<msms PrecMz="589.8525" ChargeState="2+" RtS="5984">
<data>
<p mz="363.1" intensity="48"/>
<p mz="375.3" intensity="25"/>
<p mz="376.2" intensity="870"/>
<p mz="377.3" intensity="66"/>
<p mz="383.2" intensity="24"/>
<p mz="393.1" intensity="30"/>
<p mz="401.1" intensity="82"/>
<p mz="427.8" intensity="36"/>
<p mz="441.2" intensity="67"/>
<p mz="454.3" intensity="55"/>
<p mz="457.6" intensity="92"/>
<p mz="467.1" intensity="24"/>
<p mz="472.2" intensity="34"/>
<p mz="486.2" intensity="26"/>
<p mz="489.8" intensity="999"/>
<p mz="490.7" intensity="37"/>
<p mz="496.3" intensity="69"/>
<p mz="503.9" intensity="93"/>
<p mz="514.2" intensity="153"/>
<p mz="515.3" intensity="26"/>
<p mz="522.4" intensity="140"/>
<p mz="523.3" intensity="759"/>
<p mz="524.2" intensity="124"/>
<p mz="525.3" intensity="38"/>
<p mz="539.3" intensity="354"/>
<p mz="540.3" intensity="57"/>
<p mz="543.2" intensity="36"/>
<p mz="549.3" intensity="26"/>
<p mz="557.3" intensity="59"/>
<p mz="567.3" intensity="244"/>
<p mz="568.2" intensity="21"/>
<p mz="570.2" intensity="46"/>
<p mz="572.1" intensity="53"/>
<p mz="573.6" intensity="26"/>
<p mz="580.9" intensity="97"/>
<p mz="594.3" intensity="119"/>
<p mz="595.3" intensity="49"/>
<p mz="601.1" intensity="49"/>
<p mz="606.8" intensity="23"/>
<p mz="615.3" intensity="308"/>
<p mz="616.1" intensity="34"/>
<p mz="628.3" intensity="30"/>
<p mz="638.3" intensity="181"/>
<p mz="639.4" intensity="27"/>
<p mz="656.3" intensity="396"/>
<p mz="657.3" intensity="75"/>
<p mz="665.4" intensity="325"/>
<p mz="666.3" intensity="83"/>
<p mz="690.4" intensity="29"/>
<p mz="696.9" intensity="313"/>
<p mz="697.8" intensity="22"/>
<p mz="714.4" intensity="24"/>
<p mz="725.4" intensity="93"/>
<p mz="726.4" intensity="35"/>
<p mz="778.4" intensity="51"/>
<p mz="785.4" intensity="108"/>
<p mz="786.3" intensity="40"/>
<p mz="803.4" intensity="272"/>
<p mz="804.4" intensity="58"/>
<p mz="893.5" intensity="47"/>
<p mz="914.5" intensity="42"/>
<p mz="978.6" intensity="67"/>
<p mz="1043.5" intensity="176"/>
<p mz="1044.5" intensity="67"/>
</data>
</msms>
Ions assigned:
376.2: y1+
523.3: y2+
594.3: y3+
665.4: y4+
778.4: y5+
893.5: y6+
503.9: y7++
539.3: y8++
401.1: b4+
514.2: b5+
656.3: b7+
803.4: b8+
383.2: b4-H2O+
496.3: b5-H2O+
567.3: b6-H2O+
638.3: b7-H2O+
785.4: b8-H2O+
486.2: a5+
557.3: a6+
580.9: precursor-H2O++
377.3: y1+ isotope
515.3: b5+ isotope
524.2: y2+ isotope
568.2: b6-H2O+ isotope
595.3: y3+ isotope
639.4: b7-H2O+ isotope
657.3: b7+ isotope
666.3: y4+ isotope
786.3: b8-H2O+ isotope
804.4: b8+ isotope
Putative peptide: TALDLAAFK[+229.1629] [0.99]
Calculated mass: 1177.6910 Da
Error: -0.4 ppm
Share of listed intensity explained: 61%
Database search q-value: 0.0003
Observed mass: 1177.690 Da
Order taken from the database: none

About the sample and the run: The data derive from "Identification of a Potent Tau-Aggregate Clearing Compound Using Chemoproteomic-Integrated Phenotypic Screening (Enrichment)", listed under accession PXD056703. This sample is of Homo sapiens origin. Protease used: trypsin. The instrument was Orbitrap Fusion Lumos, and the fragmentation method was CID. Low-resolution MS/MS; allow 0.5 m/z on fragment masses.